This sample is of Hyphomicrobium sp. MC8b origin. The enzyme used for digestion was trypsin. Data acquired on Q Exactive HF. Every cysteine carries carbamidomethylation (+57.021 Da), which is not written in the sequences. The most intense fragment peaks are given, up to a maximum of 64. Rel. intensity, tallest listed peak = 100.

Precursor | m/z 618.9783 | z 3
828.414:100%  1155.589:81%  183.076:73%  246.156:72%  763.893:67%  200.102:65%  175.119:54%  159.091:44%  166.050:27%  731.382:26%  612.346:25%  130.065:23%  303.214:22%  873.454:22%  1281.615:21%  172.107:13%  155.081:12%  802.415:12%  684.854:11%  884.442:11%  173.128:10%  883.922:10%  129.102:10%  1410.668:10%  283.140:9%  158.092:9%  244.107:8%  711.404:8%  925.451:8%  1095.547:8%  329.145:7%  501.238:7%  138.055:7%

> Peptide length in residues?
It contains 18 residues.

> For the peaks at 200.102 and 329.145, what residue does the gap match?
For a gap of 129.043, the match is glutamate (E), with residue mass 129.043.

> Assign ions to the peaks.
155.081: int. PG
158.092: y1-17
159.091: imm(W)
172.107: a2
175.119: y1
183.076: b2-17
200.102: b2
244.107: int. GW
246.156: y2
283.140: int. PGQ
329.145: b3
684.854: y13^2
731.382: y6
763.893: y15^2
802.415: y7
828.414: y16^2
873.454: y8
883.922: y17-17^2
1155.589: y11

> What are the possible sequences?
AQEGTGRPGQAALGWEAR
How sure: 99%
Competing matches: none